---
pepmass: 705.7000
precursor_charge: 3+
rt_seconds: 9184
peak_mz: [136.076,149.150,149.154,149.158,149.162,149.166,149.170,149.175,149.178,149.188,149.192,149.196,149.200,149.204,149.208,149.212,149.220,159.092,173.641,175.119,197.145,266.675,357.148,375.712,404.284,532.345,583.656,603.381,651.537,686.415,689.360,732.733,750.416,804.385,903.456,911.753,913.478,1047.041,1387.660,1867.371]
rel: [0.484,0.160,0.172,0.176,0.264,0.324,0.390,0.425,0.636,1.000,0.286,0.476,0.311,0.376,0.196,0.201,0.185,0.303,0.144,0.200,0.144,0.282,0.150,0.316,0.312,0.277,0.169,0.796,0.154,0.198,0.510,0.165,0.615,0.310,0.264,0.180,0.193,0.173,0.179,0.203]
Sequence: [TMTpro]-VQAM[Oxidation]YIWVDGTGEGLR
Est. probability: 0.99
Not ruled out: n/a
Modifications: a TMTpro tag on the N-terminus and oxidation on M4
Chemical formula: C88[13C]7H148N22[15N]2O28S
Measured neutral mass: 2114.078 Da
Fragment assignments: 136.076: Y immonium | 159.092: W immonium | 175.119: y1 | 404.284: b1 | 532.345: b2 | 603.381: b3 | 686.415: b4-64 | 689.360: y7 | 750.416: b4 | 804.385: y8 | 903.456: y9 | 913.478: b5

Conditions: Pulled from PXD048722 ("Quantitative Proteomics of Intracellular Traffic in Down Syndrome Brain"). The sample comes from Mus musculus. Recorded for this sample: strain: Ts65Dn x B6C3F1 offspring; material: cerebral cortex synaptic fraction; extract: Triton-insoluble synaptic fraction. Proteolytic enzyme: trypsin. Acquisition was done on Orbitrap Fusion.